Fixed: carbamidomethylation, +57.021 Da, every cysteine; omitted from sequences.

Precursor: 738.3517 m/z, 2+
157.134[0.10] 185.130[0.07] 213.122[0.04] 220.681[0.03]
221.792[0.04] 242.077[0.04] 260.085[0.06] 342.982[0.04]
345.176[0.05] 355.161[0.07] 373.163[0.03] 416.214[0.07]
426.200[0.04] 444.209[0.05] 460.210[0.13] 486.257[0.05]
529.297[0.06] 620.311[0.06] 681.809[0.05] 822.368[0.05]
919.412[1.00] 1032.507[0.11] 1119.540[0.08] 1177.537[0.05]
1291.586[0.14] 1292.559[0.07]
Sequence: IADGSLPSDDATASR
How sure: confident
Other contenders: n/a
Modified residues: none | Chemical formula: C59H98N18O26 | Monoisotopic mass: 1474.6900 Da | Mass error: -0.8 ppm | Bonds covered: 7 of 14 | Protein: DNA, SC010 (AO090010000181, Q2TXE2) | Species: Aspergillus oryzae | Order not shown by the fragments: D3-G4, S8-D9, D10-R15
Peak assignments: a2 = 157.13; b2 = 185.13; a5 = 416.21; b5-H2O = 426.20; b5 = 444.21; y9^2 = 460.21; y6 = 620.31; y14^2 = 681.81; y8 = 822.37; y9 = 919.41; y10 = 1032.51; y11 = 1119.54; y13 = 1291.59

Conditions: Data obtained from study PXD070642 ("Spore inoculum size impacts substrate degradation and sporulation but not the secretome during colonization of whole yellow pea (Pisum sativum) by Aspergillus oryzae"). Species listed for the study: Lathyrus oleraceus and Aspergillus oryzae RIB40. Digestion of the proteins employed trypsin. The experiment used Orbitrap Exploris 480 as its mass spectrometer.